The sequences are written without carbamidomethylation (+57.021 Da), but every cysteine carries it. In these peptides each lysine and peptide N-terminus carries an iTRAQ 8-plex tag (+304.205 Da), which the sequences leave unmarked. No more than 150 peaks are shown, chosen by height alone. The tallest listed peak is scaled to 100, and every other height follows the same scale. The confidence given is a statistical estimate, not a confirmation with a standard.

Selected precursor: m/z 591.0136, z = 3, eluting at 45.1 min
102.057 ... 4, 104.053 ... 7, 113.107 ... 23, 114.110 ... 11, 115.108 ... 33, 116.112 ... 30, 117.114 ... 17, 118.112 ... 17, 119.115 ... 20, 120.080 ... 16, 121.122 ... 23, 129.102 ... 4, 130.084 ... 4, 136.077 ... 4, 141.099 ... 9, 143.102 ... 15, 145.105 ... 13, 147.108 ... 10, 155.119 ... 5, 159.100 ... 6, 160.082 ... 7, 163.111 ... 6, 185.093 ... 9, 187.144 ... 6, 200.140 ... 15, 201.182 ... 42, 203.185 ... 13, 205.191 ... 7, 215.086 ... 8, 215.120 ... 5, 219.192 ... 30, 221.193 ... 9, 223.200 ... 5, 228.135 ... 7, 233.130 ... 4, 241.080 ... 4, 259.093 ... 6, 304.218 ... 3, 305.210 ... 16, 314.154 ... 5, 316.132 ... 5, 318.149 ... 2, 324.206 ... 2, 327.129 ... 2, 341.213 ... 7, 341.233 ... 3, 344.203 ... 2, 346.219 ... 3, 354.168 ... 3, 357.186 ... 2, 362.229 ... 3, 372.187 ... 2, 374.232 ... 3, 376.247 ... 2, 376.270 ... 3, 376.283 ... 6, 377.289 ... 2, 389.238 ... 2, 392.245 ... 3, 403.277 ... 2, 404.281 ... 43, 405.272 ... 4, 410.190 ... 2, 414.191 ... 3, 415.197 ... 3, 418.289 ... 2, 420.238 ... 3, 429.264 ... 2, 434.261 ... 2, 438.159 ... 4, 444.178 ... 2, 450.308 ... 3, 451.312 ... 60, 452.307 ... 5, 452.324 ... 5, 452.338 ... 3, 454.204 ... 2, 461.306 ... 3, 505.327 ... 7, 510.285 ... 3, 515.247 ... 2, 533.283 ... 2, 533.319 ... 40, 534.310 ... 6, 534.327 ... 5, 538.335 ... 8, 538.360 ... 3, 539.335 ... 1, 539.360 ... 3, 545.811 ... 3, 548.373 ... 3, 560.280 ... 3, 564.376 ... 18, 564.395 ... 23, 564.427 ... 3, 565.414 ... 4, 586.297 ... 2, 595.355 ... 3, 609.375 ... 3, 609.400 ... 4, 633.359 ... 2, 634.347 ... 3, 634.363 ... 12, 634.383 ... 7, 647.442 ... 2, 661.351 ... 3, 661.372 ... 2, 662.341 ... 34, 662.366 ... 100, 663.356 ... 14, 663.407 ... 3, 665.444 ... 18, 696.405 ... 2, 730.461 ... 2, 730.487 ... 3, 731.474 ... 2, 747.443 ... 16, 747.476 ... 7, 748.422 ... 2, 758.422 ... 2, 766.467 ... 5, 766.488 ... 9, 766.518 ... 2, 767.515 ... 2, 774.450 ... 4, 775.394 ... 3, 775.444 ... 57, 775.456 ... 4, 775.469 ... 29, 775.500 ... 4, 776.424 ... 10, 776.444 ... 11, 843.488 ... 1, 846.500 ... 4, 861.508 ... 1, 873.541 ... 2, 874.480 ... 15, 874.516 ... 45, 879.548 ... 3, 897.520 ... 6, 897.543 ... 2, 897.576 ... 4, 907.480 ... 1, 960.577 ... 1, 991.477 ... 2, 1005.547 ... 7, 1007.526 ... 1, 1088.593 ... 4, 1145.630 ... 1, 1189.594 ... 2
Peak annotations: {"104.05": "imm. M", "113.11": "tag reporter", "114.11": "tag reporter", "115.11": "tag reporter", "116.11": "tag reporter", "117.11": "tag reporter", "118.11": "tag reporter", "119.12": "tag reporter", "121.12": "tag reporter", "305.21": "whole tag", "376.28": "a1+", "377.29": "a1+ iso1", "404.28": "b1+", "451.31": "y1+", "505.33": "a2+", "533.32": "b2+", "534.33": "b2+ iso1", "564.40": "y2+", "634.36": "a3+", "647.44": "y3-H2O+", "662.37": "b3+", "665.44": "y3+", "766.49": "y4+", "775.46": "b4+", "874.52": "b5+", "897.52": "y5+", "1005.55": "b6+", "1088.59": "b7-H2O+"}
Peptide candidates:
#1 VEELVMTTLK (99%)
Modified residues: only the fixed ones
Theoretical neutral mass: 1770.0422 Da
Mass error: -13.1 ppm
Bonds covered: 9 of 9
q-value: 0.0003
Measured neutral mass: 1770.019 Da
Order not fixed by the main ion series: none

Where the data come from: Species sampled: Arachis hypogaea. Recorded for this sample: run type: fraction series; material: shell; extract: high-pH reversed-phase peptide fraction; itraq channels: mixed treatment conditions. The peptides result from digestion with trypsin. Instrument for these spectra: TripleTOF 5600.